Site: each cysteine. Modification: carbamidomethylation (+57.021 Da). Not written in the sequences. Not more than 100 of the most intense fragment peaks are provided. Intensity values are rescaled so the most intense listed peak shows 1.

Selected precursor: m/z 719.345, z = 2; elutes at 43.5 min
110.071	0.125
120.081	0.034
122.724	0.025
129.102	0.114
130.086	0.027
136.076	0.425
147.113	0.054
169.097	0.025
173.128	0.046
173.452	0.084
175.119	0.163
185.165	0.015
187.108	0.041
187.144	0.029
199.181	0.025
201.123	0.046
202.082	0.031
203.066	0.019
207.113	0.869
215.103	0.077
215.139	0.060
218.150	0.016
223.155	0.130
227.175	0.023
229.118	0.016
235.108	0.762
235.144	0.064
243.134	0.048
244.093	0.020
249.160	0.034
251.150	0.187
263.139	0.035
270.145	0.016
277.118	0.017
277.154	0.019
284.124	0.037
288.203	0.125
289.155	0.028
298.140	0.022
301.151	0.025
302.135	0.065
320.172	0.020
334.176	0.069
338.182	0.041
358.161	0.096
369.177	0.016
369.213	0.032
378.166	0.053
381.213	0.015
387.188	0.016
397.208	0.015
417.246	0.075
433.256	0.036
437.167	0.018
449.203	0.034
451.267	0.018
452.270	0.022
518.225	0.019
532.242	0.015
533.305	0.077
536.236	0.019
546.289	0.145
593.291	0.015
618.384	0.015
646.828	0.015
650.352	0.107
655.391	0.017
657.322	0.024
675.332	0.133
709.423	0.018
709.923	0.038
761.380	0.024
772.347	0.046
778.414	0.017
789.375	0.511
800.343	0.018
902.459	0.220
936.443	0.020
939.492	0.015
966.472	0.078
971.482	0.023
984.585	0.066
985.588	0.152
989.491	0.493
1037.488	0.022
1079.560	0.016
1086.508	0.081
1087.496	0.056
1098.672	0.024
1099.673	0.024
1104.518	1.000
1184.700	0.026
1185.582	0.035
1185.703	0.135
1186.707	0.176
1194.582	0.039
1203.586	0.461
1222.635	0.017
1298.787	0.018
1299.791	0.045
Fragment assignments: y1 175.119, y2 288.203, y3 417.246, y4 546.289, y5 675.332, y6 789.375, y7 902.459, y8 989.491, y9 1104.518, y10 1203.586, b2 235.108, b3 334.176, b4 449.203, b5 536.236, y5-H2O 657.322, y6-NH3 772.347, y8-H2O 971.482, y9-H2O 1086.508, y9-NH3 1087.496, y10-H2O 1185.582, y10-H2O++ 593.291, b5-H2O 518.225, a2 207.113, internal SL-CO 173.128, internal VD-CO 187.108, internal SL 201.123, internal DS 203.066, internal VD 215.103, internal YV-CO 235.144, internal NE 244.093, internal YV 263.139, internal VDS-H2O 284.124, internal VDS 302.135, internal YVD 378.166, imm Y 136.076
ID: AYVDSLNEEEIR
Estimated probability: 0.99
Alternatives: none close
Mods: none | Calculated monoisotopic mass: 1436.6783 Da | Share of listed intensity explained: 69% | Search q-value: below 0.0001 | Protein match: Glutamine--tRNA ligase (glnS, A0AA86AL08) | Protein positions: 116-127 | Observed mass: 1436.675 Da | Order not shown by the fragments: A1-Y2
Probable co-eluting peptide: IEDLGMQPATYAK (2+), giving y1 147.113, y2 218.150, b2 243.134, b3 358.161, y3 381.213, y6 650.352, y7 778.414, y9 966.472, y10 1079.560, y11 1194.582

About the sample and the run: Species listed for the study: Sulfurospirillum multivorans and Sulfurospirillum cavolei NBRC 109482. Cells lysed by bead mill; crude extract run briefly into SDS gel, band excised, reduced, alkylated, trypsin digested, ZipTip desalted; nano-LC C18 90 min gradient, Orbitrap Fusion DDA with HCD. Cleaved with trypsin. Spectra from Orbitrap Fusion, fragmentation method HCD.